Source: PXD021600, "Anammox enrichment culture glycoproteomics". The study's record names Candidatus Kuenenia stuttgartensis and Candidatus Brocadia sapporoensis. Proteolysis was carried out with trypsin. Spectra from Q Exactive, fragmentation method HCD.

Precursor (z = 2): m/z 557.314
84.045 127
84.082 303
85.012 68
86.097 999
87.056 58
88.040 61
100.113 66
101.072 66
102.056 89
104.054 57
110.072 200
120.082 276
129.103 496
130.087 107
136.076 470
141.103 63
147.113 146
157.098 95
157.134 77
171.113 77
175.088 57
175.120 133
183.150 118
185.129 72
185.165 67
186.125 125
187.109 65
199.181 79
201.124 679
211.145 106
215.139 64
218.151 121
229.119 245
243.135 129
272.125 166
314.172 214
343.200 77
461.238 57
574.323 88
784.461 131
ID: DITPLLQDAK, probability 0.99
Molecular formula: C49H84N12O17; Cleavages seen: 6 of 9; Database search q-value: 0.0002; From protein: Adenine phosphoribosyltransferase (apt, Q1PZV6); Location: 23-32; Organism: Kuenenia stuttgartiensis
Identified fragments:
84.045 127 Q-17 immonium
84.082 303 K-17 immonium
85.012 68 unknown
86.097 999 L/I immonium
87.056 58 unknown
88.040 61 a1
100.113 66 unknown
101.072 66 Q immonium
102.056 89 unknown
104.054 57 unknown
110.072 200 unknown
120.082 276 unknown
129.103 496 y1-18
130.087 107 y1-17
136.076 470 unknown
141.103 63 unknown
147.113 146 y1
157.098 95 unknown
157.134 77 unknown
171.113 77 unknown
175.088 57 unknown
175.120 133 unknown
183.150 118 unknown
185.129 72 unknown
185.165 67 unknown
186.125 125 unknown
187.109 65 unknown
199.181 79 unknown
201.124 679 a2
211.145 106 unknown
215.139 64 unknown
218.151 121 y2
229.119 245 b2
243.135 129 unknown
272.125 166 unknown
314.172 214 unknown
343.200 77 unknown
461.238 57 y4
574.323 88 y5
784.461 131 y7